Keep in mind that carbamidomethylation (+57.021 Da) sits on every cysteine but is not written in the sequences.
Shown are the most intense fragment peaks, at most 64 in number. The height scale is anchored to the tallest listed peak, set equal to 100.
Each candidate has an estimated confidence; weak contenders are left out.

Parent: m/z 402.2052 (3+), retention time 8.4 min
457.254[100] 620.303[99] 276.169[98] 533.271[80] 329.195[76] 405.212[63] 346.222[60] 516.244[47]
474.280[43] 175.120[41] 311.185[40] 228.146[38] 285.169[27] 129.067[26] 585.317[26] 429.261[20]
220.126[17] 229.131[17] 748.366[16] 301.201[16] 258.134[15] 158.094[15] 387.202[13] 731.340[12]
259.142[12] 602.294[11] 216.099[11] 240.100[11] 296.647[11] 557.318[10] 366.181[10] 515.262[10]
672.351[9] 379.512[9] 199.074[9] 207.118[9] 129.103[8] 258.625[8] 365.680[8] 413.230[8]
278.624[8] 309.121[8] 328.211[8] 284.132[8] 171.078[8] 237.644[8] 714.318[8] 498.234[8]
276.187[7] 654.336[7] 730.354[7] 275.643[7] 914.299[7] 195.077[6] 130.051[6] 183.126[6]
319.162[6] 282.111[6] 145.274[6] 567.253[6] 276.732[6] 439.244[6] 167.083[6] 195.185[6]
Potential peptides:
- RATQQSQETR (almost certain)
Mods: none
Molecular formula: C46H81N19O19
Calculated mass: 1203.5956 Da
Precursor error: -1.5 ppm
Explained intensity: 72%
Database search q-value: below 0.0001
Taxon: Trichoplusia ni
Assignments:
m/z 175.120: y1
m/z 276.169: y2
m/z 405.212: y3
m/z 533.271: y4
m/z 620.303: y5
m/z 748.366: y6
m/z 228.146: b2
m/z 329.195: b3
m/z 457.254: b4
m/z 229.131: b4 2+
m/z 585.317: b5
m/z 672.351: b6
m/z 158.094: y1-NH3
m/z 259.142: y2-NH3
m/z 387.202: y3-H2O
m/z 515.262: y4-H2O
m/z 516.244: y4-NH3
m/z 258.134: y4-H2O 2+
m/z 258.625: y4-NH3 2+
m/z 602.294: y5-H2O
m/z 730.354: y6-H2O
m/z 731.340: y6-NH3
m/z 365.680: y6-H2O 2+
m/z 311.185: b3-H2O
m/z 439.244: b4-H2O
m/z 220.126: b4-H2O 2+
m/z 654.336: b6-H2O
m/z 301.201: a3
m/z 429.261: a4
m/z 557.318: a5
m/z 216.099: internal-QS

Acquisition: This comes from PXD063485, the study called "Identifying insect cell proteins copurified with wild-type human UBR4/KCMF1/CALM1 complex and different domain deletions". Taxon: Trichoplusia ni. Sample conditions: strain: High Five cells; material: purified recombinant human UBR4/KCMF1/CALM1 complex with copurified insect proteins; extract: HisTrap affinity and size-exclusion purification. The enzyme used for digestion was trypsin. The mass spectrometer used was Orbitrap Exploris 480, with HCD as the fragmentation method.